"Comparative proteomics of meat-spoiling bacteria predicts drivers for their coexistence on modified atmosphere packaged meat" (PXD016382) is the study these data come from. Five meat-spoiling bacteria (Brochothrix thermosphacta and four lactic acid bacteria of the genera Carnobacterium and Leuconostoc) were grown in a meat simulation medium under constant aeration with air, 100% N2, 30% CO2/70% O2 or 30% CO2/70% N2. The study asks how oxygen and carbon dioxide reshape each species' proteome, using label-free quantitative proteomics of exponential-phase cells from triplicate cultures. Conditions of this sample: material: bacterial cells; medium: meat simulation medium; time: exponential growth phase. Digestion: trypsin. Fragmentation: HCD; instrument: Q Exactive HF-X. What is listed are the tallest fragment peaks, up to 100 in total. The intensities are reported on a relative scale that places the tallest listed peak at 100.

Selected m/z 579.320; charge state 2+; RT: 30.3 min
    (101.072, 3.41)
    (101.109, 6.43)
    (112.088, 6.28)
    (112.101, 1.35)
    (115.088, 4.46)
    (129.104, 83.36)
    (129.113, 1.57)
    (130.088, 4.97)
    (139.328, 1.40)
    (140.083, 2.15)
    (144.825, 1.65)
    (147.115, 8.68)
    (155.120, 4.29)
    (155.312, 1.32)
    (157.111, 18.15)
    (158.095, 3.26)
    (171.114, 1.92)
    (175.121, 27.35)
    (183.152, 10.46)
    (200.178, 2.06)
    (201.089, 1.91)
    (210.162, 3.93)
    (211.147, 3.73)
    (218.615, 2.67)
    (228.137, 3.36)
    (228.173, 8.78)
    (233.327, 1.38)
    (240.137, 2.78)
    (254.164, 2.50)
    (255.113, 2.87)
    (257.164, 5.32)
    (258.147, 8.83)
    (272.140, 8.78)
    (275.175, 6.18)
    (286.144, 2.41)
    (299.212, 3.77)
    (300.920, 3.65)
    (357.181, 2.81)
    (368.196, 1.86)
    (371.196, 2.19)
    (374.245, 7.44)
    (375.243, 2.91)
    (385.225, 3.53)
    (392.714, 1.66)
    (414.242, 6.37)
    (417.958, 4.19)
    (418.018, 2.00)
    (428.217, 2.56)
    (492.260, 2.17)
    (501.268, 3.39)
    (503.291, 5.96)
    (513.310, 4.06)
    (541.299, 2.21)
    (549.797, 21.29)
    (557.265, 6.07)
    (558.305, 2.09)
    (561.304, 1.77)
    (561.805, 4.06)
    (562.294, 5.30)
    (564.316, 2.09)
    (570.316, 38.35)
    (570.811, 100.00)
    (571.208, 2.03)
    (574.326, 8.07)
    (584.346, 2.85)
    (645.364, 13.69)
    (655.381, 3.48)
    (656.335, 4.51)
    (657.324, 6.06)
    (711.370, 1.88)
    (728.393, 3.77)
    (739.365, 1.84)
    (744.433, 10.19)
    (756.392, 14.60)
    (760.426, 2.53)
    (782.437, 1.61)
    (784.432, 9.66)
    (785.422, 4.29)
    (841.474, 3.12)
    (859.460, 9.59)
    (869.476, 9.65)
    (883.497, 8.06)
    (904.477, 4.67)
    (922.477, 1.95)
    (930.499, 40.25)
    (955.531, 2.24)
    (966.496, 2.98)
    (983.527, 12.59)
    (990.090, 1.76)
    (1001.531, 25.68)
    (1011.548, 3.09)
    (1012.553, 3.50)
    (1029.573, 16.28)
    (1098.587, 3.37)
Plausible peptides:
1. RPGSMGAVINR [confident, 99%]
Theoretical neutral mass: 1156.6135 Da
Intensity explained: 41%
Bonds covered: 7 of 10
Order not shown by the fragments: G3-S4, M5-A7
Ions assigned: 112.088: imm. R-NH3 | 129.113: a1 | 157.111: y1-H2O | 158.095: y1-NH3 | 175.121: y1 | 228.137: int(GAV) | 254.164: b2 | 272.140: y2-NH3 | 385.225: y3-NH3 | 492.260: b10^2+ | 501.268: y10^2+ | 570.316: precursor-H2O^2+ | 570.811: precursor-NH3^2+ | 657.324: b7 | 728.393: a8 | 739.365: b8-NH3 | 756.392: b8 | 760.426: y7 | 869.476: b9 | 904.477: y9 | 955.531: a10 | 966.496: b10-NH3 | 983.527: b10 | 1001.531: y10
Likely co-fragmented peptide: KVADVAAEVQK/2 at m/z 579.34, with 147.115: y1 | 228.173: b2 | 275.175: y2 | 299.212: b3 | 374.245: y3 | 414.242: b4 | 503.291: y4 | 513.310: b5 | 574.326: y5 | 584.346: b6 | 645.364: y6 | 655.381: b7 | 744.433: y7 | 784.432: b8 | 859.460: y8 | 883.497: b9 | 930.499: y9 | 1029.573: y10